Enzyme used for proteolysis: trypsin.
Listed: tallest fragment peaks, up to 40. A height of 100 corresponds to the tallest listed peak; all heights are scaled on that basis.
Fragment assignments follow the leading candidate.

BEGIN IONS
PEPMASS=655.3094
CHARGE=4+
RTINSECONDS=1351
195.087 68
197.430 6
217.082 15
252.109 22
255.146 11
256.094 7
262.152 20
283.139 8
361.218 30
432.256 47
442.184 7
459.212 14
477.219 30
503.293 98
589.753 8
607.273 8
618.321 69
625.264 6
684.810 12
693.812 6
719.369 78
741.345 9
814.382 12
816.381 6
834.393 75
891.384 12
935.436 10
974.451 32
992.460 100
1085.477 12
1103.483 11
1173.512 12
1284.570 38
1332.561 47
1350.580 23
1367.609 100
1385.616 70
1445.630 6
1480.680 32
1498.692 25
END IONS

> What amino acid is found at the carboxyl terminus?
Arginine, symbol R.

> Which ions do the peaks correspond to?
1367.609 [b16-18]; 992.460 [y10]; 503.293 [y5]; 719.369 [y7]; 834.393 [y8]; 1385.616 [b16]; 618.321 [y6]; 195.087 [b2]; 432.256 [y4]; 1284.570 [b15]; 1480.680 [b17-18]; 974.451 [y10-18]; 477.219 [b6]; 361.218 [y3]; 1498.692 [b17]; 252.109 [b3]; 262.152 [y2]; 217.082 [int. TD]; 459.212 [b6-18]; 1085.477 [b24-17(2+)]; 1103.483 [y11-17]; 935.436 [y9]; 607.273 [b14(2+)]; 283.139 [int. GPGA]; 816.381 [y8-18]

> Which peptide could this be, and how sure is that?
GHGPGAPSASAAHDATIQGTDTDAAVSR
Probability correct: 99%

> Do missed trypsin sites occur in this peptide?
Zero missed sites.

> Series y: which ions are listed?
y2, y3, y4, y5, y6, y7, y8, y9 and y10.